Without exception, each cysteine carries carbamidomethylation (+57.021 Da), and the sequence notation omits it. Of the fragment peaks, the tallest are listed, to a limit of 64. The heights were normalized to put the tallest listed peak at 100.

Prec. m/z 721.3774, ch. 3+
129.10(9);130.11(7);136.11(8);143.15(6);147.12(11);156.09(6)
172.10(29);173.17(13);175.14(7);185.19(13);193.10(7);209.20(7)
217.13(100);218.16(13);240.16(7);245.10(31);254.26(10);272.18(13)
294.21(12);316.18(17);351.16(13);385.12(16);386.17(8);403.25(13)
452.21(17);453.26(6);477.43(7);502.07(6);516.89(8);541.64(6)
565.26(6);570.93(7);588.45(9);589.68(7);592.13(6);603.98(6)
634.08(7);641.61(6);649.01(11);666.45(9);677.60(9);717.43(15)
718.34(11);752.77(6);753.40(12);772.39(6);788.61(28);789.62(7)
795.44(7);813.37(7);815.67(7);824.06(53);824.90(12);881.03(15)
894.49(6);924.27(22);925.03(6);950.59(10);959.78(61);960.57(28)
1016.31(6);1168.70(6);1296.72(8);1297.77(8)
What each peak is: y1 +K at 147.12, y2 +F at 294.21, y3 +G at 351.16, y4 +T at 452.21, y5 +L at 565.26, y6 +T at 666.45, y7 +E at 795.44, y8 +V at 894.49, y10 +HH at 1168.70, y12 +GA at 1296.72, y12++ at 649.01, y13++ +H at 717.43, y14++ +A at 752.77, y15++ +A at 788.61, y16++ +A at 824.06, y18++ +SI at 924.27, y19++ +A at 959.78, y20++ +L at 1016.31, b2 +ML at 245.10, b3 +A at 316.18, b4 +S at 403.25, y1-H2O at 129.10, y19-H2O++ at 950.59, b4-H2O at 385.12, a2 at 217.13, y12 isotope at 1297.77
Sequences that fit:
1. MLASIAAAHGAHHVETLTGFK (near certain, 99%)
PTMs: none
Elemental formula: C96H152N28O27S
Share of listed intensity explained: 59%
Bond coverage: 18 of 20
Species: Mycolicibacterium smegmatis

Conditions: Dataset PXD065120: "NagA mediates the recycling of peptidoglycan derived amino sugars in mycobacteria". Taxon: Mycolicibacterium smegmatis. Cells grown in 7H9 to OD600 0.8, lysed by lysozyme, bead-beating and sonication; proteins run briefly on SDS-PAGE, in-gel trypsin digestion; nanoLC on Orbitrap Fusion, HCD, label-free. Sample conditions: material: whole cells; medium: Middlebrook 7H9; time: mid-exponential phase (OD600 0.8); genotype: nagA deletion mutant. Proteins were proteolysed with trypsin. Which instrument? Orbitrap Fusion. Fragments were measured at unit resolution, so match them within 0.5 m/z.